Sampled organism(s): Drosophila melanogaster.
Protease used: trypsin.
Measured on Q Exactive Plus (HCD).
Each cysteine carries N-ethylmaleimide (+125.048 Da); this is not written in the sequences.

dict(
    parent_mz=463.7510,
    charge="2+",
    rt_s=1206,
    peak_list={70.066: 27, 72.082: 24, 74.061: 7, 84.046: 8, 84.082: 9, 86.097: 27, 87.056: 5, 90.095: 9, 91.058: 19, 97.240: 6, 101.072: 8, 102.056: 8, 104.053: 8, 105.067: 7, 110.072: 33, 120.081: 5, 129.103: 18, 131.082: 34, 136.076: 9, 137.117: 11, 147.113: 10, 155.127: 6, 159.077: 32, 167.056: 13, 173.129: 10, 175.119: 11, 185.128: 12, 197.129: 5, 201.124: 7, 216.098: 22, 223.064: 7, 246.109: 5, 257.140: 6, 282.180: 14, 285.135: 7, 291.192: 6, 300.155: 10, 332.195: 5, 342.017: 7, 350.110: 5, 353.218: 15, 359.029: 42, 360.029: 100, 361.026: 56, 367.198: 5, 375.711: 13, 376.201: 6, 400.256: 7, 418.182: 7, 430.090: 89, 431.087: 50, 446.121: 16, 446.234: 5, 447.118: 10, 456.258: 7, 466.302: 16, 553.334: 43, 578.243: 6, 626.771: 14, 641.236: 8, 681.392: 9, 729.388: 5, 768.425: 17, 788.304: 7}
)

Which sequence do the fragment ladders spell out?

The 2+ precursor at m/z 463.7510 corresponds to a neutral mass of 925.487 Da.

y series, reading in from the C-terminus, initial value water plus a proton (19.018):
y1 185.128: +166.110 = R(+10.01)
y2 282.180: +97.052 = P
y3 353.218: +71.038 = A
y4 466.302: +113.084 = L/I
y5 553.334: +87.032 = S
y6 681.392: +128.058 = Q
y7 768.425: +87.033 = S
Spacing between the final y ion and MH+: 158.07 = a gap that may be A + S, or G + T (this step gives no order)

b fragments, read from the N-terminus, starting with one proton (1.007):
b2 159.077: +158.070 = a gap that may be A + S, or G + T (this step gives no order)
b3 246.109: +87.032 = S

Combined: (158.070 Da)SQSLAPR[Label:13C(6)15N(4)]. These steps give only the mass of each gap. Each L may be isoleucine.

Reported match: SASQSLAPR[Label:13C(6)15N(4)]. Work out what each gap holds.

158.070 = SA (calculated 158.069)
Total: 925.486 Da calculated, 925.487 Da from the precursor.

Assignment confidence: very strong, 99%
Peak assignments: immonium P = 70.07; immonium Q-NH3 = 84.05; immonium L/I = 86.10; immonium Q = 101.07; a(2) = 131.08; b(2) = 159.08; y(1) = 185.13; b(3) = 246.11; y(2) = 282.18; y(6)-H2O(2+) = 332.20; y(3) = 353.22; y(7)-H2O(2+) = 375.71; y(7)-NH3(2+) = 376.20; y(4) = 466.30; y(5) = 553.33; y(6) = 681.39; y(7) = 768.43